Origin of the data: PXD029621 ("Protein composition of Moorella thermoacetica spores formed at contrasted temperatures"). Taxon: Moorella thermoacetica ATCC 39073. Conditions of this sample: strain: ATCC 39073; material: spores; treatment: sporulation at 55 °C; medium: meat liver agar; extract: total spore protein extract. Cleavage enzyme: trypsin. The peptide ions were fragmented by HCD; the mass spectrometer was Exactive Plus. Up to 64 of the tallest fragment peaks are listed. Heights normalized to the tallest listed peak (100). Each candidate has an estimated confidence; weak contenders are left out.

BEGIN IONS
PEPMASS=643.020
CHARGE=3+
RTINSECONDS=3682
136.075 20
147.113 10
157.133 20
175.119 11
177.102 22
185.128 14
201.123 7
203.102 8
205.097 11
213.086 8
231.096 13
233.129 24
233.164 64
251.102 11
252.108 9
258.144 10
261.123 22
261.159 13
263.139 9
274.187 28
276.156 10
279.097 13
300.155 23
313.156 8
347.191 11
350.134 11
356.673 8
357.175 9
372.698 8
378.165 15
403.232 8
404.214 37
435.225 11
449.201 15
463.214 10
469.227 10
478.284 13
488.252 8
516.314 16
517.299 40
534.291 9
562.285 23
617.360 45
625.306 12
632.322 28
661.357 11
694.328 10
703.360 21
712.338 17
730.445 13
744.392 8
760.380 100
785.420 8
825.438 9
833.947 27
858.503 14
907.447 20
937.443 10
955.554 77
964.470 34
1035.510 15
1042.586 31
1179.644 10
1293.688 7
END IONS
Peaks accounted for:
y1 +R: 175.119
y2 +V: 274.187
y3 +E: 403.232
y4 +L: 516.314
y5 +T: 617.360
y6 +I: 730.445
y8 +GA: 858.503
y9 +P: 955.554
y9++: 478.284
y10 +S: 1042.586
y11 +H: 1179.644
y12 +N: 1293.688
y14++ +YI: 785.420
y15++ +P: 833.947
b2 +LF: 261.159
y15-NH3++: 825.438
a2: 233.164
int PYIN: 488.252
int PYINH: 625.306
int PYINHS: 712.338
imm Y: 136.075
Peptide matches:
1. LFPYINHSPGAITLEVR 0.99
Mods: none; Molecular formula: C90H139N23O24; Monoisotopic mass: 1926.0363 Da; Matched intensity: 38%; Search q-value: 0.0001; Protein match: Xylose import ATP-binding protein XylG (xylG, Q2RGX2); Protein positions: 247-263; Stretches of unproven order: L1-F2, Y4-I5, G10-A11